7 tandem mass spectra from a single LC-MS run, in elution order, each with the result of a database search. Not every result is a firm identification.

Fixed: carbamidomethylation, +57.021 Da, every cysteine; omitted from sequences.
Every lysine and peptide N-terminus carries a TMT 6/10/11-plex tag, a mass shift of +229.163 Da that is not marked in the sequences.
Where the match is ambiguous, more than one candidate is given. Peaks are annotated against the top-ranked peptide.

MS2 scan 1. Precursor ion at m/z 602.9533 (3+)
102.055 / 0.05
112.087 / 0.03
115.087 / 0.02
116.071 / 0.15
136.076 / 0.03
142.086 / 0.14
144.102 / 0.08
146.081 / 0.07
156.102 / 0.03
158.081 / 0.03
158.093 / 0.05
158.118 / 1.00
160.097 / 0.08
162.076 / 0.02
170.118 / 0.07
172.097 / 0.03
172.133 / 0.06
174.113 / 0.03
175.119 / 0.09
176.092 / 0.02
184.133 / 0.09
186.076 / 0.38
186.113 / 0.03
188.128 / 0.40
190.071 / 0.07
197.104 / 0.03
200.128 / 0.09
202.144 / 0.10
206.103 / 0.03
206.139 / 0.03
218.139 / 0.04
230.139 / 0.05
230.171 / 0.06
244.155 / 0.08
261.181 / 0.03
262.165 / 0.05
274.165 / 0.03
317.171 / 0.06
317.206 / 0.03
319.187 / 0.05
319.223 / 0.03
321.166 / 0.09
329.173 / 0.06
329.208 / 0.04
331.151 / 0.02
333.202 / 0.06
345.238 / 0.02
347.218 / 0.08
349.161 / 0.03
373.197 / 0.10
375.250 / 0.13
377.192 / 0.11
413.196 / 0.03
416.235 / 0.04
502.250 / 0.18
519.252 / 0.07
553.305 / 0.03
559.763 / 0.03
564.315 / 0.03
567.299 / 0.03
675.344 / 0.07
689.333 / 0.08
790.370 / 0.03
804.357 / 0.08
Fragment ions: 175.119 [y1]; 519.252 [y5]; 675.344 [y7]; 790.370 [y8]; 502.250 [y10^2]; 559.763 [y11^2]; 416.235 [b2]; 689.333 [b5]; 804.357 [b6]; 158.093 [y1-NH3]; 329.173 [y7-H2O^2]; 102.055 [E immonium]; 112.087 [R-NH3 immonium]; 230.171 [cleaved tag]
ID: GETGDDGRDGVGSE(+14.02)GR
Est. probability: 35%

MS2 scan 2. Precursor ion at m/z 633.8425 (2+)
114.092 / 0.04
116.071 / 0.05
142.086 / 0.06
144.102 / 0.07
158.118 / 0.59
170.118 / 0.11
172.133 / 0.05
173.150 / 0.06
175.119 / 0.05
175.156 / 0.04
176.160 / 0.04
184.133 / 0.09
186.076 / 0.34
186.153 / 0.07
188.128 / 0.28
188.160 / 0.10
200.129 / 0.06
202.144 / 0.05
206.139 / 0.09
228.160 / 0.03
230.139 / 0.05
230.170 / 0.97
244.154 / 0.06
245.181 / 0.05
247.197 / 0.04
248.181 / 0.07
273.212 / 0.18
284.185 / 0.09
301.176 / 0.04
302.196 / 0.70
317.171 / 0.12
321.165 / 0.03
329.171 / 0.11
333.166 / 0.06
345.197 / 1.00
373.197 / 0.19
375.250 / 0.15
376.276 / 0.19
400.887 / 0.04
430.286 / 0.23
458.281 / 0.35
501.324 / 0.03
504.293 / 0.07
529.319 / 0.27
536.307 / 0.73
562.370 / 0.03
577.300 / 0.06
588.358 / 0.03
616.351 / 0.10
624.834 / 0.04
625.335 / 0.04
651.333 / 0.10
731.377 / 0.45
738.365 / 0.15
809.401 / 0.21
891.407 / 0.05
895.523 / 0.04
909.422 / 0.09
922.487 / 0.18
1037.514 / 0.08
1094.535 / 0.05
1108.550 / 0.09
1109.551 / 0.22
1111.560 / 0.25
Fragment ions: 376.276 [y1]; 536.307 [y2]; 651.333 [y3]; 738.365 [y4]; 809.401 [y5]; 922.487 [y6]; 345.197 [b1]; 458.281 [b2]; 529.319 [b3]; 616.351 [b4]; 731.377 [b5]; 891.407 [b6]; 430.286 [a2]; 501.324 [a3]; 588.358 [a4]; 624.834 [parent-H2O^2]; 625.335 [parent-NH3^2]; 230.170 [cleaved tag]
ID: N(+0.98)IASDCK
Est. probability: 99%
Molecular formula: C47[13C]8H93N11[15N]2O18S; Calculated mass: 1265.6691 Da

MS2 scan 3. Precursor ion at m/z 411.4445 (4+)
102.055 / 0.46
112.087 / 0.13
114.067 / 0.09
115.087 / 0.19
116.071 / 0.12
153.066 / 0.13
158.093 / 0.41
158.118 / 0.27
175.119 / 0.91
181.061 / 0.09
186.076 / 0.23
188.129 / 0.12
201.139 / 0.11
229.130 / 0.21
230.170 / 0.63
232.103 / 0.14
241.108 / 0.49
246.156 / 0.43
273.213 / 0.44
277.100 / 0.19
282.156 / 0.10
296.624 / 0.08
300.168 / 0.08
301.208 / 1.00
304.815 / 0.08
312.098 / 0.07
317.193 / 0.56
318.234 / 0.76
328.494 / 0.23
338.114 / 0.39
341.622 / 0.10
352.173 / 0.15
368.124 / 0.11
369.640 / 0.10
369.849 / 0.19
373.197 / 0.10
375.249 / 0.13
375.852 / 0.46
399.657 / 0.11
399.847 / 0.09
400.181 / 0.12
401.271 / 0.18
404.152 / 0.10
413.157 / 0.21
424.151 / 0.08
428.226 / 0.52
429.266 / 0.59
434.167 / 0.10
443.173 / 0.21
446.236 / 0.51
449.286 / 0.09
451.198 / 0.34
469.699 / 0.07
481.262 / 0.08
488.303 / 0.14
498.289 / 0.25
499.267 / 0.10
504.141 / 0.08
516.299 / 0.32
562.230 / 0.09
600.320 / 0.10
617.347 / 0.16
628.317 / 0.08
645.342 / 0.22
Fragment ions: 175.119 [y1]; 246.156 [y2]; 317.193 [y3]; 446.236 [y4]; 399.657 [y8^2]; 443.173 [y9^2]; 301.208 [b1]; 429.266 [b2]; 516.299 [b3]; 645.342 [b4]; 158.093 [y1-NH3]; 229.130 [y2-NH3]; 300.168 [y3-NH3]; 428.226 [y4-H2O]; 434.167 [y9-H2O^2]; 498.289 [b3-H2O]; 499.267 [b3-NH3]; 628.317 [b4-NH3]; 273.213 [a1]; 401.271 [a2]; 488.303 [a3]; 617.347 [a4]; 102.055 [E immonium]; 112.087 [R-NH3 immonium]; 230.170 [cleaved tag]
ID: AQSELSGAADEAAR plus a calcium ion in place of two protons (+37.947 Da), site not determined
Est. probability: 90%

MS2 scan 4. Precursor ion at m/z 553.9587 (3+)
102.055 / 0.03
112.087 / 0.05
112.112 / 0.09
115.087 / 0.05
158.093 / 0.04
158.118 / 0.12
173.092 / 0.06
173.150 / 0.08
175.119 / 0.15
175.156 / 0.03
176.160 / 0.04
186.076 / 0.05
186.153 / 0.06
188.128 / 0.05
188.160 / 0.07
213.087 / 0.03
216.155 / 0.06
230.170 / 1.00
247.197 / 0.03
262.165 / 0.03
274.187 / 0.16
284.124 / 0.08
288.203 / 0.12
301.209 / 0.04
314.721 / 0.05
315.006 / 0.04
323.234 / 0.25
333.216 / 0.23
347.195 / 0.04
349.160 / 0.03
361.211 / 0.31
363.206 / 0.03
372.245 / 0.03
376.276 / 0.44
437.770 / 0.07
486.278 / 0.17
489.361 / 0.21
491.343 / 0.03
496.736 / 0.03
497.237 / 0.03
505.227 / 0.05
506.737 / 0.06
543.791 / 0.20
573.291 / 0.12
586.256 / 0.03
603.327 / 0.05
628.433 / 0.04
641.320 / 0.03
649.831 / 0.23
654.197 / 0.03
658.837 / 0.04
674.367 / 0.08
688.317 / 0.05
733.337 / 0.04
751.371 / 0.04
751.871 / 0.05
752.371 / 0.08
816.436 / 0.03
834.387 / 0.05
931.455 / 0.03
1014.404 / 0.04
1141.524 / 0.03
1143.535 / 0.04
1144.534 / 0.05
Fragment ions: none made
ID: no reliable match

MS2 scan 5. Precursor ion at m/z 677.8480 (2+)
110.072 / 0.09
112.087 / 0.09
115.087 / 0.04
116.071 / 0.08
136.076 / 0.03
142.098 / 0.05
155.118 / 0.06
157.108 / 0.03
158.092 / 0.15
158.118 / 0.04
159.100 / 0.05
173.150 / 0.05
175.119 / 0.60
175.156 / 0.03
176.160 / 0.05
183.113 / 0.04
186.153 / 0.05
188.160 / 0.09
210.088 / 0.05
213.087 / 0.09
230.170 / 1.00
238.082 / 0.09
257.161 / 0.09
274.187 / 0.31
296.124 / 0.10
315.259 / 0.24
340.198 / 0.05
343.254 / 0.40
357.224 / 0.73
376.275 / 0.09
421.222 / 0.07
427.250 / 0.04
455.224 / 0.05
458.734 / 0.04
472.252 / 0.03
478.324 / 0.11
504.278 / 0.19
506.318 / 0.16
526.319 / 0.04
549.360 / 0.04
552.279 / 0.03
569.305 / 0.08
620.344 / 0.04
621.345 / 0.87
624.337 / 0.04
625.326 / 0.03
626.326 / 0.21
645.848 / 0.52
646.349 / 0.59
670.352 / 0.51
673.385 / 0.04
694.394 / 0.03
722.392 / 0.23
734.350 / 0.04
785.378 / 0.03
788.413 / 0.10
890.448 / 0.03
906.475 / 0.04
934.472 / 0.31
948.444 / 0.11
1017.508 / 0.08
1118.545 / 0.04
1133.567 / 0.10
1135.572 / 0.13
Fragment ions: 175.119 [y1]; 274.187 [y2]; 421.222 [y3]; 734.350 [y6]; 343.254 [b1]; 506.318 [b2]; 621.345 [b3]; 722.392 [b4]; 934.472 [b6]; 157.108 [y1-H2O]; 158.092 [y1-NH3]; 257.161 [y2-NH3]; 357.224 [y3-CH4SO]; 472.252 [y4-CH4SO]; 569.305 [y5-CH4SO]; 670.352 [y6-CH4SO]; 785.378 [y7-CH4SO]; 948.444 [y8-CH4SO]; 1017.508 [b7-CH4SO]; 315.259 [a1]; 478.324 [a2]; 694.394 [a4]; 906.475 [a6]; 645.848 [parent-CH4SO^2]; 112.087 [R-NH3 immonium]; 136.076 [Y immonium]; 230.170 [cleaved tag]; 646.349 [parent-CH4SO^2 M+1]
ID: LYDTPDM(+15.99)VR
Est. probability: 99%
Molecular formula: C56[13C]4H96N13[15N]O19S; Calculated mass: 1353.6801 Da; Cleavage: one end was not made by the enzyme

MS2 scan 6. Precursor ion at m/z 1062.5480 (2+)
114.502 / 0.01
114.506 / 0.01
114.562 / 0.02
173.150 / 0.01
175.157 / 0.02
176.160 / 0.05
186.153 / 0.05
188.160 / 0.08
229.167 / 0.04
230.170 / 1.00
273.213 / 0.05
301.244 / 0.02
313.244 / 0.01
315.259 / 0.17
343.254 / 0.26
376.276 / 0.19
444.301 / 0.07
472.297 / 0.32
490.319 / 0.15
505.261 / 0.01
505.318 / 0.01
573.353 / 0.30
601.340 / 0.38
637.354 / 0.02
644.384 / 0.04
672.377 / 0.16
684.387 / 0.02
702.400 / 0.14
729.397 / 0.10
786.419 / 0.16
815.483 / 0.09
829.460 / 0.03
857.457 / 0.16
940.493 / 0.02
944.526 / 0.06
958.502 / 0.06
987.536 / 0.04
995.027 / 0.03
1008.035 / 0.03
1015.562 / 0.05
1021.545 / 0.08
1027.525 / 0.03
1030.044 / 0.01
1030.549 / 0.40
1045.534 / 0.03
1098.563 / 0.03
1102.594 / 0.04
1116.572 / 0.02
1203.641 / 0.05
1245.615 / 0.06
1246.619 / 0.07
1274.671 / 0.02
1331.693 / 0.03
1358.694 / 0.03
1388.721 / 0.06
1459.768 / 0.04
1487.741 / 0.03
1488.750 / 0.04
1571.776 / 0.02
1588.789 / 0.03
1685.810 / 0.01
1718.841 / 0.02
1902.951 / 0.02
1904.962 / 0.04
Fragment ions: 376.276 [y1]; 490.319 [y2]; 637.354 [y3]; 343.254 [b1]; 472.297 [b2]; 601.340 [b3]; 672.377 [b4]; 729.397 [b5]; 786.419 [b6]; 857.457 [b7]; 958.502 [b8]; 1045.534 [b9]; 1116.572 [b10]; 1245.615 [b11]; 1358.694 [b12]; 1487.741 [b13]; 573.353 [y3-CH4SO]; 702.400 [y4-CH4SO]; 815.483 [y5-CH4SO]; 944.526 [y6-CH4SO]; 1015.562 [y7-CH4SO]; 1102.594 [y8-CH4SO]; 1203.641 [y9-CH4SO]; 1274.671 [y10-CH4SO]; 1331.693 [y11-CH4SO]; 1388.721 [y12-CH4SO]; 1459.768 [y13-CH4SO]; 940.493 [b8-H2O]; 1027.525 [b9-H2O]; 1098.563 [b10-H2O]; 315.259 [a1]; 444.301 [a2]; 644.384 [a4]; 829.460 [a7]; 1030.549 [parent-CH4SO^2]; 230.170 [cleaved tag]; 1246.619 [b11 M+1]; 1488.750 [b13 M+1]
ID: LEEAGGATSAQ(+0.98)IEM(+15.99)NK
Est. probability: 99%
Molecular formula: C83[13C]8H152N20[15N]2O33S; Calculated mass: 2123.0822 Da

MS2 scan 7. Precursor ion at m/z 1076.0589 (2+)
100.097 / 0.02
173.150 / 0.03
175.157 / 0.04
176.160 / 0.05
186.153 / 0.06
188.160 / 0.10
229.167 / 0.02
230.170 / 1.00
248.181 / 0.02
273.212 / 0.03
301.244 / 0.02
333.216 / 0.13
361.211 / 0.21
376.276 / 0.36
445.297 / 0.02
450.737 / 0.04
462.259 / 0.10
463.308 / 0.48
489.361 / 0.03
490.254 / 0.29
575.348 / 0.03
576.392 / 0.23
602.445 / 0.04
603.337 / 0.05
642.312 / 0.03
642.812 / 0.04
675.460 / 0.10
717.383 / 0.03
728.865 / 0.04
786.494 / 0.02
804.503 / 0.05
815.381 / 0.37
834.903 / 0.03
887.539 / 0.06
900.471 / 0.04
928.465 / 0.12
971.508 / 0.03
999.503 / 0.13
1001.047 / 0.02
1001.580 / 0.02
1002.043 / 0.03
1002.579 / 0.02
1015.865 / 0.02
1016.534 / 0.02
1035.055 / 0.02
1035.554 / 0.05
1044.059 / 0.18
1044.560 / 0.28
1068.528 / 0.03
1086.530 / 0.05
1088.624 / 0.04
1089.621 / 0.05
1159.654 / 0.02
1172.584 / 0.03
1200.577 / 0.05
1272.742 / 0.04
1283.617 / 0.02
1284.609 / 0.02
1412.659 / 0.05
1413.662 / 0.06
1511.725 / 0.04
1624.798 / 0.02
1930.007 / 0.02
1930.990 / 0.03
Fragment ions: 376.276 [y1]; 463.308 [y2]; 576.392 [y3]; 675.460 [y4]; 804.503 [y5]; 717.383 [y11^2]; 361.211 [b1]; 490.254 [b2]; 603.337 [b3]; 815.381 [b5]; 928.465 [b6]; 999.503 [b7]; 1086.530 [b8]; 1200.577 [b9]; 445.297 [y2-H2O]; 786.494 [y5-H2O]; 887.539 [y6-CH4SO]; 1001.580 [y7-CH4SO]; 1159.654 [y9-CH4SO]; 1272.742 [y10-CH4SO]; 1068.528 [b8-H2O]; 1283.617 [b10-CH4SO]; 1412.659 [b11-CH4SO]; 1511.725 [b12-CH4SO]; 333.216 [a1]; 462.259 [a2]; 575.348 [a3]; 900.471 [a6]; 971.508 [a7]; 1172.584 [a9]; 1044.059 [parent-CH4SO^2]; 230.170 [cleaved tag]; 1002.579 [y7-CH4SO M+1]; 1044.560 [parent-CH4SO^2 M+1]; 1284.609 [b10-CH4SO M+1]; 1413.662 [b11-CH4SO M+1]
ID: MEIDD(-18.01)LASNM(+15.99)EVISK
Est. probability: 60%
Competing matches: MEID(-18.01)DLASNM(+15.99)EVISK, 30%
The doubt is over which residue is modified.

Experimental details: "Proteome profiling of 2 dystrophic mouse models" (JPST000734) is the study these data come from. The sample under study is from Mus musculus. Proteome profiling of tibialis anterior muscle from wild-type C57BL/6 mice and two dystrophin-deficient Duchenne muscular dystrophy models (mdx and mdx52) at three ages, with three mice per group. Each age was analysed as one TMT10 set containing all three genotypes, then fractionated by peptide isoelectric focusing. Sample conditions: strain: C57BL/6 background; material: tibialis anterior muscle; health: mixed: healthy and Duchenne muscular dystrophy models; time: 16 weeks of age; multiplexed genotypes: wild type, mdx, mdx52 (3 mice each); fraction: IEF fraction 23. Peptides were produced with trypsin as the protease. Spectra were acquired by HCD fragmentation; the instrument was Q Exactive.